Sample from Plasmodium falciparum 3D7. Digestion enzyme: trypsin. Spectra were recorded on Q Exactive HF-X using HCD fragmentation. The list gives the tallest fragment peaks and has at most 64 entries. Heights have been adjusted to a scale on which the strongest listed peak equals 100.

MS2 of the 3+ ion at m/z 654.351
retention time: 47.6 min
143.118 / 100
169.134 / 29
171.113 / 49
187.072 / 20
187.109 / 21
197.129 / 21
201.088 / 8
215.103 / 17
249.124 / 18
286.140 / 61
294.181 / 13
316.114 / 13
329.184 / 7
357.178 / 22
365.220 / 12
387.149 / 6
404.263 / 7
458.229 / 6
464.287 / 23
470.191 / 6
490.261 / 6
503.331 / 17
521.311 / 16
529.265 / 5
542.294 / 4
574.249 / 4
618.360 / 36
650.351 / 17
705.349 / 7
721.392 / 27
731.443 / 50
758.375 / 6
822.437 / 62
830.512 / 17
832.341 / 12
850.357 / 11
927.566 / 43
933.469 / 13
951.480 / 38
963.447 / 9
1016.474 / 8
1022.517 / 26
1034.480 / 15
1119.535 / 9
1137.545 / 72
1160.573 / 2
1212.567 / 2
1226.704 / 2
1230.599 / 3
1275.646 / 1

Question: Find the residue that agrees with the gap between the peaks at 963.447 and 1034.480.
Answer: That is a gap of 71.033, so it matches alanine (A) (residue mass 71.037).

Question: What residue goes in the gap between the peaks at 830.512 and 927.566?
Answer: The observed gap, 97.054, agrees with the residue mass of proline (P), 97.053.

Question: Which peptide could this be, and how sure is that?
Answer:
1. EFSENKDIAPVIDVTRK	very high, 99%

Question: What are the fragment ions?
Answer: 249.12 -> a2 | 404.26 -> y3 | 464.29 -> y8^2+ | 503.33 -> y4 | 618.36 -> y5 | 731.44 -> y6 | 830.51 -> y7 | 850.36 -> b7 | 927.57 -> y8 | 963.45 -> b8 | 1016.47 -> b9-18 | 1034.48 -> b9 | 1226.70 -> y11 | 1230.60 -> b11

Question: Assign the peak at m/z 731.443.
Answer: At m/z 731.443: y6, corresponding to the last 6 residues (IDVTRK), charge 1+.